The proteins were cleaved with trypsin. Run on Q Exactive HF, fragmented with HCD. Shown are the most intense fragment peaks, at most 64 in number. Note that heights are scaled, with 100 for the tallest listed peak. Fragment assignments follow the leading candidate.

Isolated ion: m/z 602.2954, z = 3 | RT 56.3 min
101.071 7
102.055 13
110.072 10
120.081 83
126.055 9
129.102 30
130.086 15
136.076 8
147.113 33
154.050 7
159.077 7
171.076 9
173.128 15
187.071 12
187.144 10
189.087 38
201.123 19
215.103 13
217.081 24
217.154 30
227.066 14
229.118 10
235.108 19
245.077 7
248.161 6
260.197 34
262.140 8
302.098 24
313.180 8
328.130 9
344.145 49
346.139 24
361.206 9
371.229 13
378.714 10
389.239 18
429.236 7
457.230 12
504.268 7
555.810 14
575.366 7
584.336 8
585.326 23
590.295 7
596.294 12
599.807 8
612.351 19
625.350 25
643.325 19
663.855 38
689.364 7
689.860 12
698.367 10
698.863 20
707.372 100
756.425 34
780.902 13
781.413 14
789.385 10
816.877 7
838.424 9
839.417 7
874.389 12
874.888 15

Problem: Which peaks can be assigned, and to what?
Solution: y1 (147.113), y5 (625.350), y5(2+) (313.180), y9(2+) (555.810), y10(2+) (612.351), y11(2+) (663.855), y12(2+) (707.372), y13(2+) (780.902), y14(2+) (838.424), b2 (245.077), y1-H2O (129.102), y1-NH3 (130.086), y2-NH3 (201.123), y12-H2O(2+) (698.367), y12-NH3(2+) (698.863), b2-H2O (227.066), a1 (102.055), a2 (217.081), precursor-H2O(3+) (596.294), int. LD (229.118), int. FS (235.108), imm. H (110.072), imm. F (120.081)

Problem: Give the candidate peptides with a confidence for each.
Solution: EN[Deamidated]FSCLTRLDHNRAK
Confidence: 0.98

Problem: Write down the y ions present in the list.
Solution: y1, y5, y9, y10, y11, y12, y13 and y14.

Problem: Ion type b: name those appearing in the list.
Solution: b2.